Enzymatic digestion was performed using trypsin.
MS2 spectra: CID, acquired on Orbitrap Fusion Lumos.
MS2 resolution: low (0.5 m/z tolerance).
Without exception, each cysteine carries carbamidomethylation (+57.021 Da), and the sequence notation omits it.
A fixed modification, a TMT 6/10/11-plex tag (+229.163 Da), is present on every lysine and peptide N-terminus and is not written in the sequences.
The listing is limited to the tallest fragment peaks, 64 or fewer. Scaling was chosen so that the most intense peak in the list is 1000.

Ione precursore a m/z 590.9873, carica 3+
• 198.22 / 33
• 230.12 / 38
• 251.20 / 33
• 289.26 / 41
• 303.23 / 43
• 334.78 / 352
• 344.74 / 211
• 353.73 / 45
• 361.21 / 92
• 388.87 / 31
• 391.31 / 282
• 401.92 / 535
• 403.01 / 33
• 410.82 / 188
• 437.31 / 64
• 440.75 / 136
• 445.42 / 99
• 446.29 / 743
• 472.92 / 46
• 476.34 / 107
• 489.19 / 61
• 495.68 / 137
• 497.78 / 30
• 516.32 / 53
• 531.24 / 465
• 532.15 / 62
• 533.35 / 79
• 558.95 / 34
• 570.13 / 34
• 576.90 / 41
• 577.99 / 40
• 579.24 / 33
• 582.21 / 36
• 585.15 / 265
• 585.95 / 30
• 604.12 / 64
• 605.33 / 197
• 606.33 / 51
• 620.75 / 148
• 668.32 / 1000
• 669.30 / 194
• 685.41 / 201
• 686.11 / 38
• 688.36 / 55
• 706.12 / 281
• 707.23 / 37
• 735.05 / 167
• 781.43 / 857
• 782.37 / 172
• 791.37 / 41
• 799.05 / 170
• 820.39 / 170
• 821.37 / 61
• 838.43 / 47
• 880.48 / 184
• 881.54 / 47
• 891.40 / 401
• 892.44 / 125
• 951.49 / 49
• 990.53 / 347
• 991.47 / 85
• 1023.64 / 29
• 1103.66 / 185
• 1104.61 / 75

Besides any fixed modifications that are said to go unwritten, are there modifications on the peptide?
No, there is none to report.

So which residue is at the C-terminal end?
Arginine, symbol R.

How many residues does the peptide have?
Peptide length = 13 residues.

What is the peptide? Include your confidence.
  MPFTNAVIHEVQR: 0.99

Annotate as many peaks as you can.
303.23 [y2]; 531.24 [y4]; 668.32 [y5]; 334.78 [y5++]; 781.43 [y6]; 391.31 [y6++]; 880.48 [y7]; 440.75 [y7++]; 951.49 [y8]; 476.34 [y8++]; 533.35 [y9++]; 706.12 [y12++]; 361.21 [b1]; 605.33 [b3]; 820.39 [b5]; 410.82 [b5++]; 891.40 [b6]; 446.29 [b6++]; 990.53 [b7]; 495.68 [b7++]; 1103.66 [b8]; 620.75 [b9++]; 685.41 [b10++]; 735.05 [b11++]; 799.05 [b12++]; 688.36 [b4-H2O]; 437.31 [b6-H2O++]; 585.15 [precursor-H2O+++]; 532.15 [y4 M+1]; 606.33 [b3 M+1]; 669.30 [y5 M+1]; 782.37 [y6 M+1]; 821.37 [b5 M+1]; 881.54 [y7 M+1]; 892.44 [b6 M+1]; 991.47 [b7 M+1]; 1104.61 [b8 M+1]

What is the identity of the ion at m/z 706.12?
The signal at m/z 706.12 is annotated y12++: the last 12 residues (PFTNAVIHEVQR), charge 2+.

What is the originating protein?
Cytochrome P450 2D26 (Cyp2d26, P10634), residues 356 to 368 (shared; other genes: 3).